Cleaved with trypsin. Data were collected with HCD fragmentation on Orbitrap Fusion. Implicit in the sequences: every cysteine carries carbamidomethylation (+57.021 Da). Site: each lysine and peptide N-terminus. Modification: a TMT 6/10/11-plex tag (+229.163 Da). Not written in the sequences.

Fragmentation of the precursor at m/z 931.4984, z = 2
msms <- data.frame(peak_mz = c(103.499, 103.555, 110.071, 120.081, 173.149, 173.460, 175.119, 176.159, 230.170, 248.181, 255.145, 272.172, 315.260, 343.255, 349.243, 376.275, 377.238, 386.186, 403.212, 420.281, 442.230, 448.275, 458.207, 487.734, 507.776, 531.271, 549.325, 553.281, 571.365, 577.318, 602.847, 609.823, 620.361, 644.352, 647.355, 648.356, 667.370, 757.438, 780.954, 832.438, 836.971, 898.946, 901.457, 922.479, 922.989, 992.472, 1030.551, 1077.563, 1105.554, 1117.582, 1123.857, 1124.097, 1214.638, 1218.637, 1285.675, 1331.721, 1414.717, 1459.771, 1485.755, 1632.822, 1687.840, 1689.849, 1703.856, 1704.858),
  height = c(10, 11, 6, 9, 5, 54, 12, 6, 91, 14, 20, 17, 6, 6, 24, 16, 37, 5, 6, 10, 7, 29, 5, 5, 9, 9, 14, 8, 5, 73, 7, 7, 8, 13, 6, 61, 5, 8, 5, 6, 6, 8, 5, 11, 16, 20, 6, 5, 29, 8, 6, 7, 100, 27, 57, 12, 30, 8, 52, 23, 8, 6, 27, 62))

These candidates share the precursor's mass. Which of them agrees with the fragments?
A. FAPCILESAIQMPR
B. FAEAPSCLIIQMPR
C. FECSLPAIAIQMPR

Best fit: B
The b and y ion matches total 12 for A, 22 for B and 10 for C.

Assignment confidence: 99%
Fragment ions: 120.081 Imm-F, 175.119 y1, 230.170 whole tag, 255.145 y2-NH3, 272.172 y2, 349.243 a1, 377.238 b1, 386.186 y3-NH3, 403.212 y3, 420.281 a2, 448.275 b2, 458.207 internal PSCL, 531.271 y4, 549.325 a3, 577.318 b3, 620.361 a4, 644.352 y5, 648.356 b4, 757.438 y6, 832.438 b6, 922.989 precursor-NH3(2+), 992.472 b7, 1030.551 y8, 1077.563 a8, 1105.554 b8, 1117.582 y9, 1214.638 y10, 1218.637 b9, 1285.675 y11, 1331.721 b10, 1414.717 y12, 1459.771 b11, 1485.755 y13